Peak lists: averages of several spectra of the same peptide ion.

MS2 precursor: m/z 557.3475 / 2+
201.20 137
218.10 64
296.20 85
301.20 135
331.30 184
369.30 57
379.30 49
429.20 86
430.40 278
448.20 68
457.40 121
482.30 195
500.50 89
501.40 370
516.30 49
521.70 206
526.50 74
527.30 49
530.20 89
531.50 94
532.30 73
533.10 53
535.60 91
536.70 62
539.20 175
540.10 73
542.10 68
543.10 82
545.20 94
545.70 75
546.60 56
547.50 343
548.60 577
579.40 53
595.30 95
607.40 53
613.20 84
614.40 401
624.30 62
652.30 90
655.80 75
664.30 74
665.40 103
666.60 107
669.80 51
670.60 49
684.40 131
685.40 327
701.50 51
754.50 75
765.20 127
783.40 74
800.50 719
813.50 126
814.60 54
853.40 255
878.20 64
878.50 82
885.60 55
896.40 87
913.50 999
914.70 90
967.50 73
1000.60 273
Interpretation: ISIDAIAVLAK (prob. 99%)
Intensity explained: 57%; Protein: Mitochondrial distribution and morphology protein 12 (mdm12, Q92377); Position in protein: 190-200; Protein's organism: Schizosaccharomyces pombe; Order not shown by the fragments: none
Labelled peaks: y9 = 913.50, y8 = 800.50, precursor-H2O++ = 548.60, y6 = 614.40, y5 = 501.40, y7 = 685.40, y4 = 430.40, y10 = 1000.60, b5-H2O = 482.30, y3 = 331.30, b2 = 201.20, b7 = 684.40, y9++ = 457.40, b6-H2O = 595.30, b4 = 429.20, b3-H2O = 296.20, b6 = 613.20, b9-H2O = 878.50, b10 = 967.50, y2 = 218.10

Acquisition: The sample was sourced from Schizosaccharomyces pombe. Fragmentation | CID. The fragment scans are low resolution (about ±0.5 m/z).